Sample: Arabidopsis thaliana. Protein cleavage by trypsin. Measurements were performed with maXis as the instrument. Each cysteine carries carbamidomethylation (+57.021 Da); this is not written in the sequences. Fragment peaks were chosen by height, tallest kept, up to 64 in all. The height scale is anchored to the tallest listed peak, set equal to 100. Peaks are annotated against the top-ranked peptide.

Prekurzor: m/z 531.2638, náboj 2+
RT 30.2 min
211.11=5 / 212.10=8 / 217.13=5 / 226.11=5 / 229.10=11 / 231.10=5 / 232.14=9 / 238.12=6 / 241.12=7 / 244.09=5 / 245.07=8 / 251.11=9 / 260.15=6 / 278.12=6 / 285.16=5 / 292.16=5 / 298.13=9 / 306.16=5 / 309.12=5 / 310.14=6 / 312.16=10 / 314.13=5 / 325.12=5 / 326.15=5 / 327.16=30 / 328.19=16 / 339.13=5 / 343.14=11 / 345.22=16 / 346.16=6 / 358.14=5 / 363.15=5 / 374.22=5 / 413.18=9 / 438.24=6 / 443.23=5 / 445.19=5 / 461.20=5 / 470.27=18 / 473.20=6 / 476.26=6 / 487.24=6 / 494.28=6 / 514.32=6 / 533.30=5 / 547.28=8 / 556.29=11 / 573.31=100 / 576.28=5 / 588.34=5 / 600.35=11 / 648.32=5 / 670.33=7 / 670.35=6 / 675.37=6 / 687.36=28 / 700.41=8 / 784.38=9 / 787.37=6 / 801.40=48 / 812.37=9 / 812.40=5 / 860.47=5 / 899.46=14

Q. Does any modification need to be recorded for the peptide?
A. None to report.

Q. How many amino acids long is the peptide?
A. Its length is 9 residues.

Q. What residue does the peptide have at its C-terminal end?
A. R, that is, arginine.

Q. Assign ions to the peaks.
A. y2 = 232.14; y3 = 345.22; y4 = 476.26; y5 = 573.31; y6 = 687.36; y7 = 801.40; y5-NH3 = 556.29; y6-NH3 = 670.33; y7-NH3 = 784.38; b3-NH3 = 358.14; b7-H2O = 812.37; internal PNN = 326.15; internal NPM = 343.14

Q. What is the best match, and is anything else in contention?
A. {"YPNNPMLGR": "99%"}

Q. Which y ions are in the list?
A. y2, y3, y4, y5, y6 and y7.